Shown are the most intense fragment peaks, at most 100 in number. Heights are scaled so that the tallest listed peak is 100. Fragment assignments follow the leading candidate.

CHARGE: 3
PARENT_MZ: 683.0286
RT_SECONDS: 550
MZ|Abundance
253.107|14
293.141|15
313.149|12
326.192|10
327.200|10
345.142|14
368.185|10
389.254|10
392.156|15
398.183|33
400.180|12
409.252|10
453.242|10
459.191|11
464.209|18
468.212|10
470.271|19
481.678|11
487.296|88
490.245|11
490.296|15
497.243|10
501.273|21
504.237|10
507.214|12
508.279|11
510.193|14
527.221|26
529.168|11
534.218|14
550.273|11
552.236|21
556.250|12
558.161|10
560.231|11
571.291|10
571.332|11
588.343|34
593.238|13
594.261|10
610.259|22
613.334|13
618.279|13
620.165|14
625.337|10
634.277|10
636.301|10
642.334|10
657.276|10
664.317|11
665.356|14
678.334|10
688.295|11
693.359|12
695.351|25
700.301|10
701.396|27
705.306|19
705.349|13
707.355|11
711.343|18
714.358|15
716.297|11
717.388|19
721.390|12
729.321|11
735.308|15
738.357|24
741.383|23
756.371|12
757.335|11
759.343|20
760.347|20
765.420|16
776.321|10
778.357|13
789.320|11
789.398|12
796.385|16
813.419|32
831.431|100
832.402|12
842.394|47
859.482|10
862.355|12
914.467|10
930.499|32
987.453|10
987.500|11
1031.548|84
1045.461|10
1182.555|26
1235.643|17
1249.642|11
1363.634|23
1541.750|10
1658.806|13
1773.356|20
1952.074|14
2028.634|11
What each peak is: 313.149: internal TPN; 327.200: internal KTP; 345.142: internal NET; 389.254: b3; 398.183: internal PNW; 470.271: y4-NH3; 487.296: y4; 490.296: b4; 527.221: internal PNWE; 550.273: b9-H2O++; 588.343: y5; 701.396: b6; 717.388: y6; 813.419: y7-H2O; 831.431: y7; 930.499: y8; 1031.548: y9; 1658.806: y14
ID: FLKTPNWETVNETPKSR (99%)
Monoisotopic mass: 2046.0534 Da; Precursor mass error: +5.1 ppm; Matched intensity: 34%; Bond coverage: 9 of 16; Protein match: Protein SRL3 (SRL3, P36167); Residues whose order the peaks leave open: F1-K3, P5-N6, W7-E8, P14-R17

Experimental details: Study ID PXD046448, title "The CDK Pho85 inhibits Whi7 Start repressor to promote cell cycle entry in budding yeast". Sample: Saccharomyces cerevisiae. Anti-HA immunoprecipitation of Whi7-HA, SP3 cleanup, trypsin digestion, TiO2 phosphopeptide enrichment, Evosep One LC, timsTOF Flex ddaPASEF positive mode. Sample details: genotype: wild type; method: TiO2 phospho enrichment, timsTOF Flex ddaPASEF. Digestion of the proteins employed trypsin.